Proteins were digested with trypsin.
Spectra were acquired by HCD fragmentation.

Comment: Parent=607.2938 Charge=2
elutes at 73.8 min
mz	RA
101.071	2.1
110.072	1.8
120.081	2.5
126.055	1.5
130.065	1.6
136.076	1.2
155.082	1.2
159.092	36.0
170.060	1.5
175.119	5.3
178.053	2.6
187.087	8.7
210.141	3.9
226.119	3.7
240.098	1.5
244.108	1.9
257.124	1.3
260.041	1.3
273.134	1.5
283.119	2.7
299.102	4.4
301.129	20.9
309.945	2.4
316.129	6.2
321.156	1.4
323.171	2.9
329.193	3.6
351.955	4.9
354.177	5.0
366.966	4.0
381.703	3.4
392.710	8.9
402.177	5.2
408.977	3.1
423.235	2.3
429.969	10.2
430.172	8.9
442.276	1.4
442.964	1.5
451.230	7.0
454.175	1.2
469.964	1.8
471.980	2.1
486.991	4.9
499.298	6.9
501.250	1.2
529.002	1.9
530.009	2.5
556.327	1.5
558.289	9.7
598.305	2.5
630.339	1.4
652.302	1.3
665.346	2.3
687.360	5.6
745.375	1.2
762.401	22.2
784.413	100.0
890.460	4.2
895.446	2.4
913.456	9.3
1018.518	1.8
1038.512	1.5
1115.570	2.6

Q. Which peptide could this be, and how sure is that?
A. GGWEPGMGLGPR
Estimated confidence: almost certain

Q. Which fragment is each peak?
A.
155.082,int PG
159.092,imm(W)
175.119,y1
244.108,int GW
273.134,a3
283.119,b3-H2O
301.129,b3
316.129,int WE
329.193,y3
392.710,y8++
402.177,a4
430.172,b4
442.276,y4
499.298,y5
630.339,y6
687.360,y7
784.413,y8
895.446,y9-H2O
913.456,y9

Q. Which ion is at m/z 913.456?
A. m/z 913.456 is labelled y9, which refers to the last 9 residues (EPGMGLGPR), charge 1+.

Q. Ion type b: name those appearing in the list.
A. b3 and b4.

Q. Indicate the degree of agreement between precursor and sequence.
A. The error is +1.7 ppm relative to the theoretical m/z of 607.2928.